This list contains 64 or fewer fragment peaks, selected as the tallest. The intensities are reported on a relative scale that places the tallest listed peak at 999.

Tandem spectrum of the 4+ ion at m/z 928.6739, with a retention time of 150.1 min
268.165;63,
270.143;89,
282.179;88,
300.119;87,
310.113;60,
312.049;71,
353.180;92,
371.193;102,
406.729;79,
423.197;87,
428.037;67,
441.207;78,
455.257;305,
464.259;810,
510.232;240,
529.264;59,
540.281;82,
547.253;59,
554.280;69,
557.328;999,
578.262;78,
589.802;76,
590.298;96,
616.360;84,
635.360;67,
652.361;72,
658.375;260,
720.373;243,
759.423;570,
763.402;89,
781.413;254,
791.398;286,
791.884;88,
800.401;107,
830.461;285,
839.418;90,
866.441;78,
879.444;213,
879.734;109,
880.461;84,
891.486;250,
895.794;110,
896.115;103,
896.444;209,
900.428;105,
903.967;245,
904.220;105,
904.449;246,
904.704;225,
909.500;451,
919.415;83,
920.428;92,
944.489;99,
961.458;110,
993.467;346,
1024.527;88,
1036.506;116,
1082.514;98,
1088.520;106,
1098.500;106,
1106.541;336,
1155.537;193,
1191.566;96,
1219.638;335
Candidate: GHDLSPLASDILTNTS[+79.9663]GSMDEGDDYLPATTPALEK (confidence 25%); else GHDLSPLASDILTNTSGS[+79.9663]MDEGDDYLPATTPALEK (confidence 20%); else GHDLSPLASDILTNT[+79.9663]SGSMDEGDDYLPATTPALEK (confidence 15%); else GHDLSPLASDILTNTSGSMDEGDDY[+79.9663]LPATTPALEK (confidence 15%)
The site of the modification is ambiguous.
Observed mass: 3710.666 Da
Fragment annotation, taking the likeliest candidate:
268.165;63 (n/a),
270.143;89 (internal-PAT),
282.179;88 (internal-PLA),
300.119;87 (n/a),
310.113;60 (b3),
312.049;71 (n/a),
353.180;92 (n/a),
371.193;102 (internal-PATT),
406.729;79 (y8-H2O++),
423.197;87 (b4),
428.037;67 (n/a),
441.207;78 (n/a),
455.257;305 (y9-H2O++),
464.259;810 (y9++),
510.232;240 (b5),
529.264;59 (n/a),
540.281;82 (n/a),
547.253;59 (n/a),
554.280;69 (n/a),
557.328;999 (y5),
578.262;78 (n/a),
589.802;76 (n/a),
590.298;96 (n/a),
616.360;84 (n/a),
635.360;67 (n/a),
652.361;72 (n/a),
658.375;260 (y6),
720.373;243 (b7),
759.423;570 (y7),
763.402;89 (n/a),
781.413;254 (n/a),
791.398;286 (b8),
791.884;88 (n/a),
800.401;107 (n/a),
830.461;285 (y8),
839.418;90 (n/a),
866.441;78 (n/a),
879.444;213 (n/a),
879.734;109 (n/a),
880.461;84 (n/a),
891.486;250 (n/a),
895.794;110 (n/a),
896.115;103 (n/a),
896.444;209 (n/a),
900.428;105 (n/a),
903.967;245 (n/a),
904.220;105 (n/a),
904.449;246 (n/a),
904.704;225 (n/a),
909.500;451 (y9-H2O),
919.415;83 (n/a),
920.428;92 (n/a),
944.489;99 (n/a),
961.458;110 (n/a),
993.467;346 (b10),
1024.527;88 (n/a),
1036.506;116 (n/a),
1082.514;98 (n/a),
1088.520;106 (b11-H2O),
1098.500;106 (n/a),
1106.541;336 (b11),
1155.537;193 (n/a),
1191.566;96 (n/a),
1219.638;335 (b12)

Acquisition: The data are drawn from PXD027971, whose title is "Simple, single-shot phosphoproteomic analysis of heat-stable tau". Species listed for the study: Macaca mulatta and Rattus norvegicus. Recorded for this sample: material: dorsolateral prefrontal cortex; time: 25.3 years of age; age group: aged; extract: heat-stable fraction, TiO2 phosphopeptide enrichment. The proteins were cleaved with trypsin. MS/MS acquired on Q Exactive.